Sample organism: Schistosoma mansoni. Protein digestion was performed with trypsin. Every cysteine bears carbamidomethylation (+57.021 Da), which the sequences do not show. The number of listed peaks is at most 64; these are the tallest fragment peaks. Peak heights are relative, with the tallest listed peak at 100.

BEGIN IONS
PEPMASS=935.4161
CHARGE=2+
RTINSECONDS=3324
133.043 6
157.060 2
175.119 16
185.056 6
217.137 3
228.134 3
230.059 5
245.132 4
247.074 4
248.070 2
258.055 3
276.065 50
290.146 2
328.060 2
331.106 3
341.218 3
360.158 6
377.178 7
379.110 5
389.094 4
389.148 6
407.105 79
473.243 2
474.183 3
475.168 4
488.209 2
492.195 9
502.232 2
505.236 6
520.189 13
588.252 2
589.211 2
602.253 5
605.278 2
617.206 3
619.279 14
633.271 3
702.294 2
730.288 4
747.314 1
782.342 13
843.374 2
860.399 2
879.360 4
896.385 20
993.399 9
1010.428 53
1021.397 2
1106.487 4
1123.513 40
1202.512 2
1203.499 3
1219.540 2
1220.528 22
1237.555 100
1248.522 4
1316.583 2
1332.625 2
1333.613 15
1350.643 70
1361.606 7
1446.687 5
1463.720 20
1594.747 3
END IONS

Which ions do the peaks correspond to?
a1 = 133.043, y1 = 175.119, internal-ML-CO = 217.137, internal-LN = 228.134, internal-ML = 245.132, internal-DM = 247.074, a2 = 248.070, b2-H2O = 258.055, b2 = 276.065, y2 = 290.146, internal-LLN = 341.218, internal-DML = 360.158, y3 = 377.178, a3 = 379.110, b3-H2O = 389.094, b3 = 407.105, internal-DMLL = 473.243, y4-NH3 = 488.209, a4 = 492.195, y4 = 505.236, b4 = 520.189, y5-NH3 = 602.253, a5 = 605.278, y5 = 619.279, b5 = 633.271, b6-NH3 = 730.288, b6 = 747.314, y6 = 782.342, b7-NH3 = 843.374, b7 = 860.399, y7-NH3 = 879.360, y7 = 896.385, y8-NH3 = 993.399, y8 = 1010.428, y9-NH3 = 1106.487, y9 = 1123.513, y10-H2O = 1219.540, y10-NH3 = 1220.528, y10 = 1237.555, y11-H2O = 1332.625, y11-NH3 = 1333.613, y11 = 1350.643, y12-NH3 = 1446.687, y12 = 1463.720

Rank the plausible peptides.
CDMLLNLNNYNQSDR
Assignment confidence: very strong, 99%
Not ruled out: n/a